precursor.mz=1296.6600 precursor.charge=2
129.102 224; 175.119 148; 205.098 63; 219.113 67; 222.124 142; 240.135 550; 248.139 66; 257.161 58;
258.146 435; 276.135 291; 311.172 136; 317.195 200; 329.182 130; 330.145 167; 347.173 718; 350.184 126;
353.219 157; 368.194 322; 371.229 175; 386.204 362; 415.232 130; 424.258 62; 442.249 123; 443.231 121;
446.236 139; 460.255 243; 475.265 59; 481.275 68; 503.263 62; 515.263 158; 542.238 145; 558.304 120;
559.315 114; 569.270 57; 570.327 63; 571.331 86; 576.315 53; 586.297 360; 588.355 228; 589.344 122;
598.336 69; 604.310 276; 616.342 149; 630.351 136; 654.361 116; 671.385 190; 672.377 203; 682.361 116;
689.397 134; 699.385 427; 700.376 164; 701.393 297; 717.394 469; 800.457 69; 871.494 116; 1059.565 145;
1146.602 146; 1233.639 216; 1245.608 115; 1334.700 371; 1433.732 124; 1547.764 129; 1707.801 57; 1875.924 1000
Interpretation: EKQFAIPAC[Carbamidomethyl]NVTSSSTAVAALEAAR
Match probability: 99%
Alternatives: n/a
Error: +1.6 ppm
Bond coverage: 18 of 24
Neutral mass: 2591.305 Da
Explained peaks:
129.102 224 "none"; 175.119 148 "y1"; 205.098 63 "none"; 219.113 67 "int FA"; 222.124 142 "none"; 240.135 550 "b2-H2O"; 248.139 66 "int QF-CO"; 257.161 58 "int KQ";
258.146 435 "b2"; 276.135 291 "int QF"; 311.172 136 "none"; 317.195 200 "y3"; 329.182 130 "none"; 330.145 167 "none"; 347.173 718 "int QFA"; 350.184 126 "none";
353.219 157 "int AIPA"; 368.194 322 "b3-H2O"; 371.229 175 "none"; 386.204 362 "b3"; 415.232 130 "none"; 424.258 62 "none"; 442.249 123 "none"; 443.231 121 "none";
446.236 139 "y4"; 460.255 243 "int QFAI"; 475.265 59 "int KQFA"; 481.275 68 "none"; 503.263 62 "none"; 515.263 158 "b4-H2O"; 542.238 145 "int PAC[Carbamidomethyl]NV"; 558.304 120 "none";
559.315 114 "y5"; 569.270 57 "none"; 570.327 63 "none"; 571.331 86 "none"; 576.315 53 "a5"; 586.297 360 "b5-H2O"; 588.355 228 "none"; 589.344 122 "none";
598.336 69 "none"; 604.310 276 "b5"; 616.342 149 "none"; 630.351 136 "y6"; 654.361 116 "none"; 671.385 190 "none"; 672.377 203 "none"; 682.361 116 "none";
689.397 134 "a6"; 699.385 427 "b6-H2O"; 700.376 164 "b6-NH3"; 701.393 297 "y7"; 717.394 469 "b6"; 800.457 69 "y8"; 871.494 116 "y9"; 1059.565 145 "y11";
1146.602 146 "y12"; 1233.639 216 "y13"; 1245.608 115 "none"; 1334.700 371 "y14"; 1433.732 124 "y15"; 1547.764 129 "none"; 1707.801 57 "y17"; 1875.924 1000 "y19"

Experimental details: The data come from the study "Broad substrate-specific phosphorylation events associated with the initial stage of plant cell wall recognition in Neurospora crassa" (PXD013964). Material from Neurospora crassa was analysed. The protein sample was treated with trypsin for digestion. Note that the instrument was Q Exactive.